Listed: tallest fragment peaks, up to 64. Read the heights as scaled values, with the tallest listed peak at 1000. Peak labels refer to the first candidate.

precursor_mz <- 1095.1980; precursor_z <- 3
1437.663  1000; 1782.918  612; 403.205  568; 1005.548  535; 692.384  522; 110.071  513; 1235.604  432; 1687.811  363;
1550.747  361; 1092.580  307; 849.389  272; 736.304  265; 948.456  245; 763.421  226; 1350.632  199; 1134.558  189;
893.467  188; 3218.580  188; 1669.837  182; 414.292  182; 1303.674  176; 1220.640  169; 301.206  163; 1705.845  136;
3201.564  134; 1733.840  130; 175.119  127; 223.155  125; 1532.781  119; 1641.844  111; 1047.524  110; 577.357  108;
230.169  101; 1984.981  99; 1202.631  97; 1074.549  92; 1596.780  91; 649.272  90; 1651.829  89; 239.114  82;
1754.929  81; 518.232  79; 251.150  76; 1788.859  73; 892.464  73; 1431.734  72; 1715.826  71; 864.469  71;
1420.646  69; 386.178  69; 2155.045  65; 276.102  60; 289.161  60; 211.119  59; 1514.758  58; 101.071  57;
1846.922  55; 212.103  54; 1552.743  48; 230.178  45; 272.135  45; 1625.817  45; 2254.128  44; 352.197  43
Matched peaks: {"y1": 175.119, "y2": 289.161, "y3": 403.205, "y4": 518.232, "y5": 649.272, "y6": 736.304, "y7": 849.389, "y8": 948.456, "y9": 1047.524, "y10": 1134.558, "y11": 1235.604, "y12": 1350.632, "y13": 1437.663, "y14": 1550.747, "y15": 1687.811, "y16": 1788.859, "b1": 301.206, "b2": 414.292, "b3": 577.357, "b4": 692.384, "b5": 763.421, "b6": 892.464, "b7": 1005.548, "b8": 1092.580, "b9": 1220.640, "b12": 1596.780, "b13": 1733.840, "b14": 1846.922, "y2-NH3": 272.135, "y3-NH3": 386.178, "y13-NH3": 1420.646, "b9-H2O": 1202.631, "b10-CH4SO": 1303.674, "b11-CH4SO": 1431.734, "b12-CH4SO": 1532.781, "b13-CH4SO": 1669.837, "b13-H2O": 1715.826, "b14-CH4SO": 1782.918, "b16-CH4SO": 1984.981, "a6": 864.469, "a13": 1705.845, "int. TH-CO": 211.119, "int. HI-CO": 223.155, "int. TH": 239.114, "int. HI": 251.150, "int. QM[Oxidation]": 276.102, "int. THI": 352.197, "imm Q": 101.071, "imm H": 110.071, "cleaved tag": 230.169}
Assignment: [TMT6plex]-ALYDAELSQM[Oxidation]QTHISDTSVVLSMDNNR (prob. 99%)
Mods: a TMT 6/10/11-plex tag on the N-terminus and oxidation on M10; Molecular formula: C134[13C]4H224N37[15N]O50S2; Monoisotopic mass: 3282.5699 Da; Matched intensity: 89%; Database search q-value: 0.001; Measured neutral mass: 3282.572 Da

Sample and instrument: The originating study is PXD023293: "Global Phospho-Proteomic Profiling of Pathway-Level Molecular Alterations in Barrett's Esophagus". The sample was taken from Homo sapiens. Recorded for this sample: material: esophageal biopsy; multiplexed: Barrett's esophagus, paired adjacent normal and non-Barrett's control biopsies. The enzyme used for digestion was trypsin. Instrument = Q Exactive HF-X. Fragments with a clear isotope pattern were recalculated as singly charged ions.